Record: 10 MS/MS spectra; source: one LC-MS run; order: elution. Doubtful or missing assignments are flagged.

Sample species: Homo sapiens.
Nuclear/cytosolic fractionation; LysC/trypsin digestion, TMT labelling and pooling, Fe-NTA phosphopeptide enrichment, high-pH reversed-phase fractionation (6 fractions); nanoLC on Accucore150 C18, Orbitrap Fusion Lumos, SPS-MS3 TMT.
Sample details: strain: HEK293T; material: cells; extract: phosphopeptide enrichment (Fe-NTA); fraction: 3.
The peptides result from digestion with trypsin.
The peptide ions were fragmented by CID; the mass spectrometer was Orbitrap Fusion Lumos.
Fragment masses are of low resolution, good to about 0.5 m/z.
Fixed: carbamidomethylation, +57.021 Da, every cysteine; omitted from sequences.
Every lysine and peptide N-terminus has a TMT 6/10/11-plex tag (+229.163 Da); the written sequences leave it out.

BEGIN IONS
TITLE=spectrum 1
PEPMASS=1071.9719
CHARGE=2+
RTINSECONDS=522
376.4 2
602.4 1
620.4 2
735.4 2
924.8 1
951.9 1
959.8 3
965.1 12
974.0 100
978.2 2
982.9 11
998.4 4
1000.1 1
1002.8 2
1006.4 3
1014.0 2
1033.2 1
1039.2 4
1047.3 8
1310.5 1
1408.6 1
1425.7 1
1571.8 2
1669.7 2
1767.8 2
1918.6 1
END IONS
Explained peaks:
376.4 → y1 +K
620.4 → y3 +ED
735.4 → y4 +D
959.8 → b4
1408.6 → b7 +S(+79.97)S(+79.97)D
1767.8 → b10 +DED
602.4 → y3-H2O
1310.5 → b7-H3PO4
1425.7 → b8-H3PO4
1669.7 → b10-H3PO4
Rank 1: NKEES(+79.97)S(+79.97)DDEDK (fairly confident)
Calculated monoisotopic mass: 2141.9375 Da; Share of listed intensity explained: 10%; Bonds covered: 4 of 10; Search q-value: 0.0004; Order not fixed by the main ion series: N1-E4, S5-D7, E9-D10

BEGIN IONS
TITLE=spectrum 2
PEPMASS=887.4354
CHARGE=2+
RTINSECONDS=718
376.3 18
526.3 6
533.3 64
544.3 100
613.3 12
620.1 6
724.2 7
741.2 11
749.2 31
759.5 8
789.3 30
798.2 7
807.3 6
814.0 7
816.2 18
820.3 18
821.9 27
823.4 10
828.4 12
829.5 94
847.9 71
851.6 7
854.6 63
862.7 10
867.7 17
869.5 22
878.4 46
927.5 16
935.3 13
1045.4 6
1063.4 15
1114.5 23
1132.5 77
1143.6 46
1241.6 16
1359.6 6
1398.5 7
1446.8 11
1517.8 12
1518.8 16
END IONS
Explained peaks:
376.3 → y1 +K
544.3 → y3 +PA
1241.6 → y9
533.3 → b3 +STD
620.1 → b4 +S
749.2 → b5 +E
935.3 → b7 +VS
1063.4 → b8 +Q
1398.5 → b11 +S(+79.97)PA
526.3 → y3-H2O
613.3 → y4-H3PO4
741.2 → y5-H3PO4
828.4 → y6-H3PO4
927.5 → y7-H3PO4
1143.6 → y9-H3PO4
1359.6 → y11-H3PO4
1045.4 → b8-H2O
1132.5 → b9-H3PO4
820.3 → a6
878.4 → precursor-H2O^2+
Rank 1: STDSEVSQS(+79.97)PAK (confident)
Calculated monoisotopic mass: 1772.8599 Da; Share of listed intensity explained: 53%; Bonds covered: 7 of 11; Order not fixed by the main ion series: S1-D3, V6-S7, P10-A11

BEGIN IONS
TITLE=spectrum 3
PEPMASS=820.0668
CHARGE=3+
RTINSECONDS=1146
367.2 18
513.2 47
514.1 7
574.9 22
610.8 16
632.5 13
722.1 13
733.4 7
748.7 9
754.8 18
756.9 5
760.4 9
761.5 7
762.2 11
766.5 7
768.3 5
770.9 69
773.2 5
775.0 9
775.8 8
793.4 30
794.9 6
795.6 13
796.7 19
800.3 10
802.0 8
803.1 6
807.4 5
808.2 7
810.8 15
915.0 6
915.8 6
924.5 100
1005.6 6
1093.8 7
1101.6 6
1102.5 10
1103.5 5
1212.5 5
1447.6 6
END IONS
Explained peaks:
733.4 → y2 +KK
367.2 → y2^2+
574.9 → y6^2+
632.5 → y7^2+ +D
754.8 → y9^2+ +ED
924.5 → y13^2+
610.8 → y13-H2O^3+
513.2 → b3-H3PO4
1212.5 → b10-H3PO4
768.3 → b12-H2O^2+
756.9 → b13-H3PO4^2+
796.7 → b13-H2O^2+
514.1 → b3-H3PO4 iso1
Rank 1: AET(+79.97)PTAAEDDNEGDKK (fairly confident)
Calculated monoisotopic mass: 2457.1881 Da; Share of listed intensity explained: 49%; Bonds covered: 5 of 15; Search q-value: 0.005; Order not fixed by the main ion series: A1-T3, P4-A7, E8-D9, N11-D14

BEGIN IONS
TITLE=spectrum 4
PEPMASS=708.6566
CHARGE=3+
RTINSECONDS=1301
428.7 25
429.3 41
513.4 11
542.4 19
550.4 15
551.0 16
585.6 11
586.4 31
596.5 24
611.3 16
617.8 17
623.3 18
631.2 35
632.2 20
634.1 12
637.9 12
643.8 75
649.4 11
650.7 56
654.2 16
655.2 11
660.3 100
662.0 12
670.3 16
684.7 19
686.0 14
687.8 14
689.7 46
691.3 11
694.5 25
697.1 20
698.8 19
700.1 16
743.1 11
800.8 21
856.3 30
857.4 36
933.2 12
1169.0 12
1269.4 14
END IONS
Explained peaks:
631.2 → y5
856.3 → y7 +PQ
428.7 → y7^2+
596.5 → y10^2+ +S(+79.97)PA
694.5 → y12^2+ +PV
743.1 → y13^2+ +P
542.4 → b3-H3PO4
623.3 → b3-NH3
550.4 → b8-H3PO4^2+
698.8 → b11-H3PO4^2+
Rank 1: TQT(+79.97)PPVS(+79.97)PAPQPTEER (leaning) / T(+79.97)QTPPVS(+79.97)PAPQPTEER (doubtful)
These differ only in where the modification sits.

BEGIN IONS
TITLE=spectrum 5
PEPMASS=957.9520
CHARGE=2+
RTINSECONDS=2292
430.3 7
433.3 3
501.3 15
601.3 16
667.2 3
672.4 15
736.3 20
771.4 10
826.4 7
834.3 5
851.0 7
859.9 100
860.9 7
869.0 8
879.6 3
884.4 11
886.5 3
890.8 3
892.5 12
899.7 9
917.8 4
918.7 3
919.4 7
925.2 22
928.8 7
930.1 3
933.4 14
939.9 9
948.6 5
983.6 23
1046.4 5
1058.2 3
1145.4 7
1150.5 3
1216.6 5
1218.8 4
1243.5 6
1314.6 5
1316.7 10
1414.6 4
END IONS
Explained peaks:
433.3 → y2 +GK
601.3 → y4 +PA
672.4 → y5 +A
771.4 → y6 +V
886.5 → y7 +D
983.6 → y8 +P
1150.5 → y9 +S(+79.97)
1414.6 → y11 +PS(+79.97)
430.3 → b2 +AE
501.3 → b3 +A
1243.5 → b9
1314.6 → b10 +A
1316.7 → y11-H3PO4
667.2 → b5-H3PO4
834.3 → b6-H3PO4
1046.4 → b8-H3PO4
1145.4 → b9-H3PO4
1216.6 → b10-H3PO4
Rank 1: AEAPS(+79.97)S(+79.97)PDVAPAGK (confident)
Calculated monoisotopic mass: 1913.8943 Da; Share of listed intensity explained: 35%; Bonds covered: 9 of 13; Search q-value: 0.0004; Order not fixed by the main ion series: A1-E2, P4-S5, P11-A12, G13-K14

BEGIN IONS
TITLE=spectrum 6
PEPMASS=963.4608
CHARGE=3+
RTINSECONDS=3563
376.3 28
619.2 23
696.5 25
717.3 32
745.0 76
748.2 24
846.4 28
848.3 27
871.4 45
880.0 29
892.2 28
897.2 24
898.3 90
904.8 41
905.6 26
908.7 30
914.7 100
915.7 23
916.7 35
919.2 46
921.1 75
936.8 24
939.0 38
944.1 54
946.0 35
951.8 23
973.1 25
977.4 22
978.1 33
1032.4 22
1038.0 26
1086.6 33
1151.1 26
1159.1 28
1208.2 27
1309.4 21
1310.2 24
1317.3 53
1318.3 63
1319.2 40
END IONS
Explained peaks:
376.3 → y1 +K
717.3 → y4 +NQV
846.4 → y5 +E
880.0 → y13^2+
619.2 → b3 +MEE
748.2 → b4 +E
1086.6 → b16^2+
914.7 → y14-H3PO4^2+
1151.1 → y18-H3PO4^2+
1032.4 → b7-H3PO4
745.0 → b11-H3PO4^2+
908.7 → b14-H3PO4^2+
973.1 → b15-H3PO4^2+
1038.0 → b16-H3PO4^2+
1208.2 → b19-H3PO4^2+
892.2 → b13-H2O^2+ or b13-NH3^2+
Rank 1: MEEESQS(+79.97)QGRDLTLEENQVK (tentative) / MEEES(+79.97)QSQGRDLTLEENQVK (doubtful) / MEEESQSQGRDLT(+79.97)LEENQVK (doubtful)
These differ only in where the modification sits.

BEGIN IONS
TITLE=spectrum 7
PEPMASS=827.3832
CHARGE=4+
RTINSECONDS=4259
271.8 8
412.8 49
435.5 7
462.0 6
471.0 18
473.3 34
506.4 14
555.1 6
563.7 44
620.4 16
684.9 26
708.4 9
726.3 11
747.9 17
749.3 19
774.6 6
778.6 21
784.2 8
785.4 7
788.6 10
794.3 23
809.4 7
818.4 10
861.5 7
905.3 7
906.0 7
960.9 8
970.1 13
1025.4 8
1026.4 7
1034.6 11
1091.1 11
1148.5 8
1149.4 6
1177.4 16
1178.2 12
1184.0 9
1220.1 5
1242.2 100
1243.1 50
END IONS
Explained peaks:
473.3 → y2 +PK
412.8 → y5^2+ +PSS(+79.97)
788.6 → y11^2+
905.3 → y13^2+ +SF
970.1 → y14^2+ +E
1034.6 → y15^2+ +E
1091.1 → y16^2+ +L
1148.5 → y17^2+ +D
1184.0 → y18^2+ +A
435.5 → b6^2+
471.0 → b7^2+ +A
506.4 → b8^2+ +A
563.7 → b9^2+ +D
620.4 → b10^2+ +L
684.9 → b11^2+ +E
749.3 → b12^2+ +E
747.9 → b18^3+
1242.2 → b20^2+ +LE
271.8 → y3-H3PO4^2+
726.3 → y5-H3PO4
960.9 → y14-H2O^2+
1025.4 → y15-H2O^2+
Rank 1: TAHNSEAADLEESFNEHELEPSS(+79.97)PK (fairly confident) / TAHNSEAADLEESFNEHELEPS(+79.97)SPK (doubtful)
These differ only in where the modification sits.
Calculated monoisotopic mass: 3305.5131 Da; Share of listed intensity explained: 68%; Bonds covered: 11 of 24; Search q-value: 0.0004; Order not fixed by the main ion series: T1-E6, S13-F14, N15-E18, L19-E20, P21-S23, P24-K25

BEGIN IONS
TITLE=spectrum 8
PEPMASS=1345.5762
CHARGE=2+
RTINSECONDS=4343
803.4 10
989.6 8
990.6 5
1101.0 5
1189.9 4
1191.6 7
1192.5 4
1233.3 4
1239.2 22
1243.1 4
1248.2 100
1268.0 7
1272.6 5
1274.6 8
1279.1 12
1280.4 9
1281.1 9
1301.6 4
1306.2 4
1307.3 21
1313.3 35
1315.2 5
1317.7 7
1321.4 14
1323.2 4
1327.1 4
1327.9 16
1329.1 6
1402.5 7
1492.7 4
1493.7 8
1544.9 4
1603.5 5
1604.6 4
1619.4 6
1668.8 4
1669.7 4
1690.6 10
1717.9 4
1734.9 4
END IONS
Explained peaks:
803.4 → y6
989.6 → y8 +AD
1191.6 → y10 +SD
1492.7 → y13 +ADD
1603.5 → b13-H3PO4
990.6 → y8 iso1
1192.5 → y10 iso1
1604.6 → b13-H3PO4 iso1
Rank 1: YLS(+79.97)ADS(+79.97)GDADDSDADLGSAVK (leaning) / YLSADS(+79.97)GDADDS(+79.97)DADLGSAVK (doubtful) / YLS(+79.97)ADSGDADDS(+79.97)DADLGSAVK (doubtful)
These differ only in where the modification sits.

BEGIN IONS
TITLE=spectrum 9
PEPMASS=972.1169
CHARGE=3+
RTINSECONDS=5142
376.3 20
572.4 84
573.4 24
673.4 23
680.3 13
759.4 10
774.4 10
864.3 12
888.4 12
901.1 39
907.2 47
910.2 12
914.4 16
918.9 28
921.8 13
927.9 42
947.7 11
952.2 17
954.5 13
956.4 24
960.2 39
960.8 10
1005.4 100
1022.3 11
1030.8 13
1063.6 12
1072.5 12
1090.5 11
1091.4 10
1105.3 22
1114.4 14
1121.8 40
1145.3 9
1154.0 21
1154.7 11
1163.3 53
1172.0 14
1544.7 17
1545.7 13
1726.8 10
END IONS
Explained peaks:
376.3 → y1 +K
572.4 → y3 +PV
673.4 → y4 +T
774.4 → y5 +T
1090.5 → y8 +SDN
759.4 → b5
1544.7 → b11
956.4 → b14^2+ +S(+79.97)LS
1121.8 → b17^2+ +DNT
1726.8 → b13-H3PO4
864.3 → b13-H3PO4^2+
907.2 → b14-H3PO4^2+
947.7 → b14-H2O^2+
1022.3 → b16-H3PO4^2+
1163.3 → b18-H2O^2+
888.4 → b6 or y6
1072.5 → b17-H3PO4^2+ or y8-H2O
1172.0 → b18^2+ or b19-H3PO4^2+
573.4 → y3 iso1
1545.7 → b11 iso1
Rank 1: EVATEEFNS(+79.97)DIS(+79.97)LSDNTTPVK (tentative) / EVAT(+79.97)EEFNSDIS(+79.97)LSDNTTPVK (doubtful) / EVATEEFNS(+79.97)DISLS(+79.97)DNTTPVK (doubtful)
These differ only in where the modification sits.

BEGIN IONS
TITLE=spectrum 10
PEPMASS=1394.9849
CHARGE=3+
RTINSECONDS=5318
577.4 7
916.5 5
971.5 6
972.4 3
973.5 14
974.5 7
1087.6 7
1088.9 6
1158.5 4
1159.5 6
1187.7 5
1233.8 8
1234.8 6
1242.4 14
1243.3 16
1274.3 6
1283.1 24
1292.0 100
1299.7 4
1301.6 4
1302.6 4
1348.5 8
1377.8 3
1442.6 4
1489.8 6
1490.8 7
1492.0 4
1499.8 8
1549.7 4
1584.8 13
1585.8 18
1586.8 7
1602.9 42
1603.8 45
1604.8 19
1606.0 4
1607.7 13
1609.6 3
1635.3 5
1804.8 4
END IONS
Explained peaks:
577.4 → y4
916.5 → y7 +PEL
973.5 → y8 +G
1087.6 → y9 +N
971.5 → b6
1187.7 → b8 +SE
1301.6 → b9 +N
1489.8 → b11 +TS
1602.9 → b12 +L
1233.8 → y22-H2O^2+
1584.8 → b12-H2O
1585.8 → b12-NH3
1499.8 → b26-H3PO4^2+
1242.4 → y23-H3PO4^2+ or y22^2+
972.4 → b6 iso1
974.5 → y8 iso1
1586.8 → b12-NH3 iso1
1603.8 → b12 iso1
Rank 1: IEEQELSENTSLPAEEANGSLS(+79.97)EEEANGPELGSGK (tentative) / IEEQELSENTSLPAEEANGS(+79.97)LSEEEANGPELGSGK (tentative) / IEEQELSENTS(+79.97)LPAEEANGSLSEEEANGPELGSGK (doubtful)
These differ only in where the modification sits.